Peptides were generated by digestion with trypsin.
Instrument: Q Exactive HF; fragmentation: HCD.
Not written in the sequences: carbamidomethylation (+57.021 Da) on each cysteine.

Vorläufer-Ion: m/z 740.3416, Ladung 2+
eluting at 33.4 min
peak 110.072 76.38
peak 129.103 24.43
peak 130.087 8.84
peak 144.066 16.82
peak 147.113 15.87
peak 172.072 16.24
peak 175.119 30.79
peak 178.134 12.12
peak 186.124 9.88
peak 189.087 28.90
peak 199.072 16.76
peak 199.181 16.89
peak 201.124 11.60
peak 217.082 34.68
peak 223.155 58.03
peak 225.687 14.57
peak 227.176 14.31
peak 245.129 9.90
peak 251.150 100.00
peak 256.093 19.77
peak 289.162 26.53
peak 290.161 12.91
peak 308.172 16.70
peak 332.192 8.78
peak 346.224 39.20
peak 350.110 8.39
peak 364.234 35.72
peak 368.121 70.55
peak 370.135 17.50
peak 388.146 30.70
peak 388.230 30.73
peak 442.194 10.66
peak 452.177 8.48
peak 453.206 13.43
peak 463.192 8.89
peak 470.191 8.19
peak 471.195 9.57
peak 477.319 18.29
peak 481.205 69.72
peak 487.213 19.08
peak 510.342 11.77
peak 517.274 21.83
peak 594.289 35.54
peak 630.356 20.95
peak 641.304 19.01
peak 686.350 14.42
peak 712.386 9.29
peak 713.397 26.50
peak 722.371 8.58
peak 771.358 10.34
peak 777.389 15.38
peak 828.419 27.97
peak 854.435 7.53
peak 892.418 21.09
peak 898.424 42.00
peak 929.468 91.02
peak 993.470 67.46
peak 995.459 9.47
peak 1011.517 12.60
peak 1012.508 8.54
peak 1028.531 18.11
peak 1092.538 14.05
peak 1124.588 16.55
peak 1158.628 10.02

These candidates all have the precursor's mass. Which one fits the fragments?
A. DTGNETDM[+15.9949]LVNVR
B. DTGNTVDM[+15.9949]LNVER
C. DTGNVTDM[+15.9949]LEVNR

Answer: C
Matching the b and y ions to the spectrum gives 5 for A, 8 for B and 12 for C.

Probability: 0.99
Fragment matches: y1 = 175.119; y2 = 289.162; y3 = 388.230; y4 = 517.274; y5 = 630.356; y6 = 777.389; y7 = 892.418; y8 = 993.470; y9 = 1092.538; b2 = 217.082; b4 = 388.146; b5 = 487.213; y6-64 = 713.397; y7-64 = 828.419; y8-64 = 929.468; y9-64 = 1028.531; b2-18 = 199.072; b3-18 = 256.093; b4-18 = 370.135; b5-17 = 470.191; a2 = 189.087